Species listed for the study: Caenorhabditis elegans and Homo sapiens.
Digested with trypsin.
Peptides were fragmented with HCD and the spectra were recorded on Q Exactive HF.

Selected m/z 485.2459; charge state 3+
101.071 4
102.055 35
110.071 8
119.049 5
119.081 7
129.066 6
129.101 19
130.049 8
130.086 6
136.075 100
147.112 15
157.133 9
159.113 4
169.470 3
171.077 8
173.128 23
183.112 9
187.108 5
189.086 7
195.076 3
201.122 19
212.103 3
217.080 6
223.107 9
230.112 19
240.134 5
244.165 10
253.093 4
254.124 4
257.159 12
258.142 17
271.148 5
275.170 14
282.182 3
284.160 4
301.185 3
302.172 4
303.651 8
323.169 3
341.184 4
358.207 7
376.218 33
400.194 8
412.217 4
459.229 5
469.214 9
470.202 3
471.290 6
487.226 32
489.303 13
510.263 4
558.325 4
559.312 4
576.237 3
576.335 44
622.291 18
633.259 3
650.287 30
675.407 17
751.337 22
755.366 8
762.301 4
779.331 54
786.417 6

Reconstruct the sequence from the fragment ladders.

Neutral mass 1452.716 Da (precursor m/z 485.2459, 3+).

Beginning at water plus a proton (19.018), read the y ions from the C-terminus:
y1 147.112: +128.094 = K
y2 275.170: +128.058 = Q
y3 376.218: +101.048 = T
y4 489.303: +113.085 = L/I
y5 576.335: +87.032 = S
y6 675.407: +99.072 = V
Last y -> MH+ (whole peptide): 778.32 = a gap that this step does not resolve

b series | from N-terminus | start H+ (1.007):
b2 271.148: +270.141 = possibly N + R (order not shown)
b3 400.194: +129.046 = E
b4 487.226: +87.032 = S
b5 650.287: +163.061 = Y
b6 779.331: +129.044 = E

Sequence with mass gaps: <270.141>ESYEVSLTQK. I and L are not distinguished.

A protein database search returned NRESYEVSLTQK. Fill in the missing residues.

NR weighs 270.144, for the gap of 270.141.
Calculated mass 1452.721 Da; observed 1452.716 Da.

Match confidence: 99%
Interpreted peaks: [(101.071, "Imm-Q"), (102.055, "Imm-E"), (129.101, "y(1)-H2O"), (130.086, "y(1)-NH3"), (136.075, "Imm-Y"), (147.112, "y(1)"), (159.113, "internal VS-CO"), (173.128, "internal SL-CO"), (183.112, "internal SL-H2O"), (187.108, "internal VS"), (189.086, "internal ES-CO"), (201.122, "internal SL"), (212.103, "internal TQ-H2O"), (217.080, "internal ES"), (230.112, "internal TQ"), (254.124, "b(2)-NH3"), (257.159, "y(2)-H2O"), (258.142, "y(2)-NH3"), (271.148, "b(2)"), (275.170, "y(2)"), (284.160, "internal SLT-H2O"), (302.172, "internal SLT"), (358.207, "y(3)-H2O"), (376.218, "y(3)"), (400.194, "b(3)"), (459.229, "a(4)"), (469.214, "b(4)-H2O"), (470.202, "b(4)-NH3"), (471.290, "y(4)-H2O"), (487.226, "b(4)"), (489.303, "y(4)"), (558.325, "y(5)-H2O"), (559.312, "y(5)-NH3"), (576.335, "y(5)"), (622.291, "a(5)"), (633.259, "b(5)-NH3"), (650.287, "b(5)"), (675.407, "y(6)"), (751.337, "a(6)"), (762.301, "b(6)-NH3"), (779.331, "b(6)")]